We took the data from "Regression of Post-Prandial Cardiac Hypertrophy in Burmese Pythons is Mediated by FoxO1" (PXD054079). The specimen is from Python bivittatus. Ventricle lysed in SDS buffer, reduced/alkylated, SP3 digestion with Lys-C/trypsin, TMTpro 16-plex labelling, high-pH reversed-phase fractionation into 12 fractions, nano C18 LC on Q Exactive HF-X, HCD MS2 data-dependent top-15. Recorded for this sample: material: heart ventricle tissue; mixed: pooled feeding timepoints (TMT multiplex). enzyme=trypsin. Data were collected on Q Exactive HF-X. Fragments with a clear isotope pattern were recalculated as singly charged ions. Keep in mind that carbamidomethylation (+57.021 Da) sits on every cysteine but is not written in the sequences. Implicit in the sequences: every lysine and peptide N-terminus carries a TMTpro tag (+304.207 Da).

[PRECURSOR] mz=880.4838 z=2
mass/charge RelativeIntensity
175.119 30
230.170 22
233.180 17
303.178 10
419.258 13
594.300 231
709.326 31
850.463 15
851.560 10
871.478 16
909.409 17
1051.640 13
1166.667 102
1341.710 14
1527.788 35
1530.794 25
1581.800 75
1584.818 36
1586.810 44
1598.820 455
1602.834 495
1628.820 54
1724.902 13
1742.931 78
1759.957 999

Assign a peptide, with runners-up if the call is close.
NKAEDYQGAR - secure

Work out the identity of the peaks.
{"y1": 175.119, "y3": 303.178, "b1": 419.258, "y5": 594.300, "y6": 709.326, "b2": 851.560, "precursor-H2O++": 871.478, "y8": 909.409, "b4": 1051.640, "b5": 1166.667, "y9": 1341.710, "precursor": 1759.957}

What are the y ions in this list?
y1, y3, y5, y6, y8 and y9.

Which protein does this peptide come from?
Protein disulfide-isomerase A6 (PDIA6, A0A9F2MXG3), residues 114 to 123.